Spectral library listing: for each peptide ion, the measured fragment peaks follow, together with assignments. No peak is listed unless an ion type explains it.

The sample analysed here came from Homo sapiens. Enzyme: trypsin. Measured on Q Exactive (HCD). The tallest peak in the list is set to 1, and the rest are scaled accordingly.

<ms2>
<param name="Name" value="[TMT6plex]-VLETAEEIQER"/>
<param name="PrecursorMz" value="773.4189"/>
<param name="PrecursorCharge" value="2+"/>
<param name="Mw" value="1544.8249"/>
<masses>102.055 158.093 175.119 201.087 225.124 230.171 241.082 243.134 259.093 287.136 301.244 304.162 329.239 415.194 431.178 432.221 442.324 543.372 545.305 571.367 654.404 672.415 674.348 743.453 764.415 803.392 844.501 872.496 874.428 973.543 975.476 1001.538 1104.519 1114.620 1217.603</masses>
<heights>0.083 0.128 0.619 0.047 0.082 1.000 0.062 0.058 0.075 0.056 0.366 0.063 0.449 0.082 0.057 0.060 0.193 0.060 0.241 0.209 0.047 0.175 0.163 0.225 0.069 0.056 0.068 0.287 0.093 0.067 0.221 0.398 0.159 0.085 0.409</heights>
<assignment>"immonium E" "y1-NH3" "y1" "int. AE" "int. LE-H2O" "cleaved tag" "int. EE-H2O" "int. LE" "int. EE" "y2-NH3" "a1" "y2" "b1" "y3-NH3" "int. ETAE" "y3" "b2" "a3" "y4" "b3" "b4-H2O" "b4" "y5" "b5" "precursor-H2O²⁺" "y6" "a6" "b6" "y7" "a7" "y8" "b7" "y9" "b8" "y10"</assignment>
</ms2>
Certainty: 0.99